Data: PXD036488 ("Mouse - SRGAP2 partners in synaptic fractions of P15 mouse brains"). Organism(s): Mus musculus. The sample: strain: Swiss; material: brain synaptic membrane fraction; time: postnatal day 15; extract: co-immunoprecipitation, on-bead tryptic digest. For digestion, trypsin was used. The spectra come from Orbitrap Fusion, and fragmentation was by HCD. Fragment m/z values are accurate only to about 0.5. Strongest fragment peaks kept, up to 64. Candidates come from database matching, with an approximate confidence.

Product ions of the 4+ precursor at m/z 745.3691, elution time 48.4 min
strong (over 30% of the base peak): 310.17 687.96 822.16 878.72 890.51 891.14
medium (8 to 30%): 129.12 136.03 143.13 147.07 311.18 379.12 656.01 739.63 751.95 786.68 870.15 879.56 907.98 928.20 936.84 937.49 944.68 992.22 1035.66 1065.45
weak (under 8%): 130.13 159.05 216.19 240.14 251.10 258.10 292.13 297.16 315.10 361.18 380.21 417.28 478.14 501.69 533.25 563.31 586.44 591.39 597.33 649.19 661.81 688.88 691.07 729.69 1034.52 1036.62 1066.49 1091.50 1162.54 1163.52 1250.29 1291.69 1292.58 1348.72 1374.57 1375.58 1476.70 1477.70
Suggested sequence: GLSLSRFSWGAEGQKPGFGYGGRASDYK 0.99
Mods: none | Calculated mass: 2977.4471 Da | Precursor mass error: +0.1 ppm | Bond coverage: 12 of 27 | Neutral mass: 2977.447 Da | Order taken from the database: G1-L2, S5-W9, P16-D26
Ion assignments: y1-H2O = 129.12, Imm-Y = 136.03, a2 = 143.13, y1 = 147.07, Imm-W = 159.05, b3-H2O = 240.14, b3 = 258.10, y2 = 310.17, y14 3+ = 501.69, b6-NH3 = 597.33, y13 2+ = 687.96, y14 2+ = 751.95, y24 3+ = 870.15, b26 3+ = 890.51, y25 3+ = 907.98, y26 3+ = 936.84, y18 2+ or b18-H2O 2+ = 944.68, b9 = 1034.52, b10 = 1091.50, b11 = 1162.54, b11 13C = 1163.52, b12 = 1291.69, b12 13C = 1292.58, b13 = 1348.72, y13 = 1374.57, y13 13C = 1375.58, b14 = 1476.70, b14 13C = 1477.70